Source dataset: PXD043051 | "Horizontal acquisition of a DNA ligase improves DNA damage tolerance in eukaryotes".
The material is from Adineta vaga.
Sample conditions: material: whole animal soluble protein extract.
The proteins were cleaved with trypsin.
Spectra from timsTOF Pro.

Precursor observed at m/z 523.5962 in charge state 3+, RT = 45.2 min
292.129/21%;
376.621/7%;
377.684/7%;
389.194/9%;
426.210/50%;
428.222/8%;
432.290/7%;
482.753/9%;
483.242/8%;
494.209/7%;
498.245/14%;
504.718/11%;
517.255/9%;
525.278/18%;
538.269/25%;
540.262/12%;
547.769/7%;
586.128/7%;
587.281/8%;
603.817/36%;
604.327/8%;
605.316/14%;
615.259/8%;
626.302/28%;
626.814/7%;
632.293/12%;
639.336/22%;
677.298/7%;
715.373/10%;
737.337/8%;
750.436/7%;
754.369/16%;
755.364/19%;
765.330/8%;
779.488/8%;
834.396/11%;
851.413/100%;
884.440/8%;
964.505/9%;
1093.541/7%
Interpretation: SGFALELPQQHADR [high]
Mods: none; Bonds covered: 8 of 13; Specificity: one end was not made by the enzyme; Residues the ladder does not order: S1-F3, H11-R14
Assignments:
498.25  y4
626.30  y5
754.37  y6
377.68  y6^2
851.41  y7
426.21  y7^2
964.51  y8
482.75  y8^2
1093.54  y9
603.82  y10^2
639.34  y11^2
292.13  b3
737.34  y6-17
834.40  y7-17
538.27  y9-18^2
587.28  b6-18
677.30  int PQQHAD